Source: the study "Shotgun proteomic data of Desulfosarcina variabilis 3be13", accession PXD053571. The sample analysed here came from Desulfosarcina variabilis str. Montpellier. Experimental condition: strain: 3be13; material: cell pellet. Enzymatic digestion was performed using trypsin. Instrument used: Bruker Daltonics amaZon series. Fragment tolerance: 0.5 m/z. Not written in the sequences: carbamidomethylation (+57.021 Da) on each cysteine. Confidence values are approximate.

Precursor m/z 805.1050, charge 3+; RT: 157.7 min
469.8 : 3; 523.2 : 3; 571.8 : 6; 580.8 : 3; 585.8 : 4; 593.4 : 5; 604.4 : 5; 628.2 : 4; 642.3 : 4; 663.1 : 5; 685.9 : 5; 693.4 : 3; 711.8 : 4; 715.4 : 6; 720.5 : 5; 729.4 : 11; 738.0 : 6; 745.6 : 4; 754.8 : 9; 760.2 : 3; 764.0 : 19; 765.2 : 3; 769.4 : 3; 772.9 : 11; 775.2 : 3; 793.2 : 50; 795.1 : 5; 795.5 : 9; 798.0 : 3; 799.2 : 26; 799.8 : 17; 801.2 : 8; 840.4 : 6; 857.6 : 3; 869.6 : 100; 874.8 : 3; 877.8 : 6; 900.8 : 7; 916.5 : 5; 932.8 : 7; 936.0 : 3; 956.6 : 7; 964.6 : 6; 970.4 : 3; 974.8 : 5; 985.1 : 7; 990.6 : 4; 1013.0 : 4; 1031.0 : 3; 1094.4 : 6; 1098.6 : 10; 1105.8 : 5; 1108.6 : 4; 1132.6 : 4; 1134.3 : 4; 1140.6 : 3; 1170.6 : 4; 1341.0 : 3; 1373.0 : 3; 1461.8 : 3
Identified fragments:
m/z 869.6: y8
m/z 956.6: y9
m/z 1170.6: b13
m/z 585.8: b13++
m/z 685.9: b15++
m/z 729.4: b16++
m/z 772.9: b17++
m/z 985.1: b21++
m/z 1098.6: b23++
m/z 1134.3: b24++
m/z 764.0: b17-H2O++
m/z 799.2: precursor-H2O+++
Matches: {"GIGAAAMGYGHAIISSSPIDVNLAK": "90%"}
Modified residues: none | Molecular formula: C106H173N29O33S | Calculated monoisotopic mass: 2412.2471 Da | Mass error: +19.1 ppm | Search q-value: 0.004 | Precursor neutral mass: 2412.293 Da | Residues the ladder does not order: G1-I13, I14-S15, P18-V21, N22-L23